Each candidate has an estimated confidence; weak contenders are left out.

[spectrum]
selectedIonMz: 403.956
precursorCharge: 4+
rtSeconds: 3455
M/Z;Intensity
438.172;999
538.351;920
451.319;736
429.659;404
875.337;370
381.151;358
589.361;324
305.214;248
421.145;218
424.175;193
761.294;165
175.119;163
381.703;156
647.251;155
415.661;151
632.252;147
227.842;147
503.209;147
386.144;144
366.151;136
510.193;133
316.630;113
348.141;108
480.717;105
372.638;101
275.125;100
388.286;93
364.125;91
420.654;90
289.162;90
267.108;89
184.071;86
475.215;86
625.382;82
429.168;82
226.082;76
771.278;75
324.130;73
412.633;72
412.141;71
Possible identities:
- NNHHEENISSK[+304.2071] - 99%
Modified residues: a TMTpro tag on K11 | Chemical formula: C60[13C]7H106N20[15N]2O24 | Calculated monoisotopic mass: 1611.7926 Da | Bond coverage: 8 of 10 | Residues whose order the peaks leave open: N1-H3
Interpreted peaks:
  267.108 internal HE
  275.125 internal HH
  305.214 tag ion
  316.630 b5 2+
  348.141 b3-H2O
  366.151 b3
  372.638 b6-NH3 2+
  381.151 b6 2+
  429.168 b7-H2O 2+
  429.659 b7-NH3 2+
  438.172 b7 2+
  451.319 y1
  475.215 a4
  503.209 b4
  510.193 internal HEEN
  538.351 y2
  625.382 y3
  632.252 b5
  761.294 b6
  875.337 b7

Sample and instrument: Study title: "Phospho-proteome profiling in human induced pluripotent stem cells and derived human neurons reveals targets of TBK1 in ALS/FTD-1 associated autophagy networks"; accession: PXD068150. Sample from Homo sapiens. Sample details: method: TMTpro 18-plex, Orbitrap HCD MS2. Proteolysis was carried out with trypsin. Fragmentation by HCD.